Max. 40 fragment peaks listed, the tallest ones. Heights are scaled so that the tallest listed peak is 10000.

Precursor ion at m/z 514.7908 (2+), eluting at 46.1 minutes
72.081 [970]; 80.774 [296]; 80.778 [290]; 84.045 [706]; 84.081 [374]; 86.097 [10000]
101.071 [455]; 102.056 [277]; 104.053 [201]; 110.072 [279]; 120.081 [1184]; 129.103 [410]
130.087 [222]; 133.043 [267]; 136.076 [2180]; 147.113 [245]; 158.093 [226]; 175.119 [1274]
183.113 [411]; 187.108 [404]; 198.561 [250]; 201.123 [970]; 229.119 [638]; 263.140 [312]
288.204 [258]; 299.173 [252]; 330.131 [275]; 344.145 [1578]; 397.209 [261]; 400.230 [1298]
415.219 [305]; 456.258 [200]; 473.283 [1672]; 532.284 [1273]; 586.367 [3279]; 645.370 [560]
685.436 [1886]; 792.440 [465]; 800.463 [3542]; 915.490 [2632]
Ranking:
- IDDVINAIR (high)
Modified residues: none
Theoretical neutral mass: 1027.5662 Da
Precursor mass error: +0.8 ppm
Bonds covered: 7 of 8
From protein: T-complex protein 1 subunit delta (G4VHD9)
Species: Schistosoma mansoni
Interpreted peaks: 86.097 imm. L/I, 800.463 y7, 586.367 y5, 915.490 y8, 685.436 y6, 473.283 y4, 344.145 b3, 175.119 y1, 201.123 a2, 72.081 imm. V, 229.119 b2, 330.131 internal-DDV, 288.204 y2, 299.173 internal-INA, 158.093 y1-NH3, 456.258 y4-NH3

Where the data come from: Origin (species): Schistosoma mansoni. Recorded for this sample: material: esophageal fragment; time: adult, 45 days after mouse infection. Digest: trypsin.